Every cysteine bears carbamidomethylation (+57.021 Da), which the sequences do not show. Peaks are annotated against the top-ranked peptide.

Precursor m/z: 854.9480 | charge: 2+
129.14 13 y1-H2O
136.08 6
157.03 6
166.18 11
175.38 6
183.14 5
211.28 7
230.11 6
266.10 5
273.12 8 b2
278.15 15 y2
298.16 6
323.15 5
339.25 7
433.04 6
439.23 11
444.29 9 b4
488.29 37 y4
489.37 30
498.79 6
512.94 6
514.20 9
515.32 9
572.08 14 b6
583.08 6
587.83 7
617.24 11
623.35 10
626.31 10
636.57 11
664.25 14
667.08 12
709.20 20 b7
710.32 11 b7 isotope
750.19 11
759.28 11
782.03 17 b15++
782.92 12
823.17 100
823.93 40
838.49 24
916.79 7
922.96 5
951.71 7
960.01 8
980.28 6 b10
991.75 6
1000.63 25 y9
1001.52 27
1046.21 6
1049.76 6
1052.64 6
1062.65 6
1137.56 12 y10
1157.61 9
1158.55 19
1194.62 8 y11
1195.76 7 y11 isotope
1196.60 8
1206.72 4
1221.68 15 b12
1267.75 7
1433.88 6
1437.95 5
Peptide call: [Delta:H(2)C(2)]-VM[Oxidation]GNAGHPSSLKPIMK
Confidence in the match: 85%
Not ruled out: none in contention
Theoretical neutral mass: 1707.8800 Da; Mass error: +0.8 ppm; Matched intensity: 28%; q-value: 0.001; Neutral mass: 1707.881 Da; Order not shown by the fragments: V1-M2, G3-N4, P8-S10, L11-K12, P13-I14

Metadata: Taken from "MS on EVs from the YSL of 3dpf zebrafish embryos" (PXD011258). Sample source (organism): Danio rerio. Digestion protease: trypsin. Fragment spectra were generated by HCD and measured on LTQ Orbitrap. Fragment m/z values are accurate only to about 0.5.